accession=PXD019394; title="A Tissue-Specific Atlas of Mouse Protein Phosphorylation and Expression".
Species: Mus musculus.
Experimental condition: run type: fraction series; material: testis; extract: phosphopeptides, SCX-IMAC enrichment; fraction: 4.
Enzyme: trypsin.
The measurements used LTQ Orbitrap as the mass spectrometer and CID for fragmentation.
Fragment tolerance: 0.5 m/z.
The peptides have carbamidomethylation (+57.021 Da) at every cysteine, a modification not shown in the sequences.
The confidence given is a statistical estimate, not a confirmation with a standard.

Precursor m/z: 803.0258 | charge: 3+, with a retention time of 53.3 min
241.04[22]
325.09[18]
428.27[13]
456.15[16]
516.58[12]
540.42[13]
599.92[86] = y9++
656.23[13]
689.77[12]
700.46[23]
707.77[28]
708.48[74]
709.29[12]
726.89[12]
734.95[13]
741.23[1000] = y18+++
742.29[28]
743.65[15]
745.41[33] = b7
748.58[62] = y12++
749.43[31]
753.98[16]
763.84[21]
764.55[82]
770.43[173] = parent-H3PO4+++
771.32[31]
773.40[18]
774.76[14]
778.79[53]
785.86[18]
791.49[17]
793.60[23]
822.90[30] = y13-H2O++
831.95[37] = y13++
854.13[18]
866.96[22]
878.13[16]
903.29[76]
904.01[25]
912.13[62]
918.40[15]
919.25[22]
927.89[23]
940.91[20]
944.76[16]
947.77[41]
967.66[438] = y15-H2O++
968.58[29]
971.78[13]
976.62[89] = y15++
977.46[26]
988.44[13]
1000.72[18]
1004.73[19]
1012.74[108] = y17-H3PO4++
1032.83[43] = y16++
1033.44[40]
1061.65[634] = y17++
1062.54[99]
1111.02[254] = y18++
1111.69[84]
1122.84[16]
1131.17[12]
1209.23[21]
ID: SVVGIECS(ph)PAES(ph)PERELFLK - 99%
Theoretical neutral mass: 2406.0579 Da
Precursor error: -1.0 ppm
Intensity explained: 68%
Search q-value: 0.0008
Species: Mus musculus
Precursor neutral mass: 2406.056 Da
Residues whose order the peaks leave open: S1-V2, E6-C7, P9-E11, S12-K20